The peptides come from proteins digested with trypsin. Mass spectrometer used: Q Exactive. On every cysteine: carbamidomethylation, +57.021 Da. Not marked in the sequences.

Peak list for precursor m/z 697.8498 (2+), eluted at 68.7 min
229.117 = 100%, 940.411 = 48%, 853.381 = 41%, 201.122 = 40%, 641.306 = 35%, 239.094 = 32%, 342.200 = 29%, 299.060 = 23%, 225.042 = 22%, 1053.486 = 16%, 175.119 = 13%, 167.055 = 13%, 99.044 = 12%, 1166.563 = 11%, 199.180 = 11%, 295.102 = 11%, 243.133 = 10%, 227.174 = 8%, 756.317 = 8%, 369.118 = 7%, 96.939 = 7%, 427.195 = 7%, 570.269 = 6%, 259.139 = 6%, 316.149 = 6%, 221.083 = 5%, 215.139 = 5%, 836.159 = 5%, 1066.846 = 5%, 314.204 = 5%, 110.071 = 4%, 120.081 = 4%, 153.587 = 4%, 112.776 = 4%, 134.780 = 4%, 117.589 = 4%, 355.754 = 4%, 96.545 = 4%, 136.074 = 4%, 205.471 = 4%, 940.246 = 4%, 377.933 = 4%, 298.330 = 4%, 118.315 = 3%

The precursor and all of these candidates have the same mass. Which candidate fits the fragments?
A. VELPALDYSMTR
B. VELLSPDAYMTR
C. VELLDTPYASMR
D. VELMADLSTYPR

B, peptide VELLSPDAYMTR.

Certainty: secure, 99%
Peak annotations: imm(Y) (136.074), y1 (175.119), int(LL-CO) (199.180), a2 (201.122), int(EL-CO) (215.139), int(LL) (227.174), b2 (229.117), int(EL) (243.133), y2-NH3 (259.139), a3 (314.204), b3 (342.200), y7^2 (427.195), y4 (570.269), y5 (641.306), y7 (853.381), y8 (940.411), y9 (1053.486), y10 (1166.563)